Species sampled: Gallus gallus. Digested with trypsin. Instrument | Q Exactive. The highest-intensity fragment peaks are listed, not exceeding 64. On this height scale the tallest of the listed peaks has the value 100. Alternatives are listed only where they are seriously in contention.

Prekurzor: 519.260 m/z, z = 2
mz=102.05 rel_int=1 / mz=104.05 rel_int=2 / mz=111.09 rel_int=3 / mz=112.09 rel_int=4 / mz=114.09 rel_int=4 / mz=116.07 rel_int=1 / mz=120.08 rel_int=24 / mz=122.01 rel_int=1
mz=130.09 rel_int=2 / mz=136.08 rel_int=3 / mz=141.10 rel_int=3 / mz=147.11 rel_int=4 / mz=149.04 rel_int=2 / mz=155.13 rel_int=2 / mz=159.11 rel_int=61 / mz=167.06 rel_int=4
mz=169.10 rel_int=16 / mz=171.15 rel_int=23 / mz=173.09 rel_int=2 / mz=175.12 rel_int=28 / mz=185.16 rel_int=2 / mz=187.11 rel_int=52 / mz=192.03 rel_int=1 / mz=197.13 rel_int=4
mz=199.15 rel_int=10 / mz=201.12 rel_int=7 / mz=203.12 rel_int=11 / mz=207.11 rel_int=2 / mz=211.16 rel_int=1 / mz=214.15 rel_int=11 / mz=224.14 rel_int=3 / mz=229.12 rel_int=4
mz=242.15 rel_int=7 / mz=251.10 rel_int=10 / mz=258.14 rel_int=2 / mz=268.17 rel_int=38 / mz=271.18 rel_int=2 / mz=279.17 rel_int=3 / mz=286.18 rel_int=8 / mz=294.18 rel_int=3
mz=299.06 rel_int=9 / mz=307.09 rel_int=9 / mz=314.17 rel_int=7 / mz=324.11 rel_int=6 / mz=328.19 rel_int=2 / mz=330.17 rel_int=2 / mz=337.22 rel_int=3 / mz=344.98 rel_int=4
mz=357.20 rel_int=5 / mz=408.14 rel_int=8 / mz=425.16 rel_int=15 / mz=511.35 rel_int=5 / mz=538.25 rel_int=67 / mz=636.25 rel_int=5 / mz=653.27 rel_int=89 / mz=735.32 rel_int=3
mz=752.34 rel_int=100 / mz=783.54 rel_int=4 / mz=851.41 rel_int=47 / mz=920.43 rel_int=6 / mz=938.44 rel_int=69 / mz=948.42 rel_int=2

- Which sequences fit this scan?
  VSVVDLTC(+45.99)R
Estimated probability: 99%

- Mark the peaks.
  112.09 [imm. R-NH3], 159.11 [a2], 175.12 [y1], 187.11 [b2], 229.12 [DL internal], 268.17 [b3-H2O], 286.18 [b3], 307.09 [y2-NH3], 314.17 [VVD internal], 324.11 [y2], 328.19 [VDL internal], 408.14 [y3-NH3], 425.16 [y3], 538.25 [y4], 636.25 [y5-NH3], 653.27 [y5], 735.32 [y6-NH3], 752.34 [y6], 851.41 [y7], 920.43 [y8-H2O], 938.44 [y8]

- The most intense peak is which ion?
  That's y6 at m/z 752.34, in other words the last 6 residues (VDLTCR), charge 1+.

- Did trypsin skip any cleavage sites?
  The peptide contains none.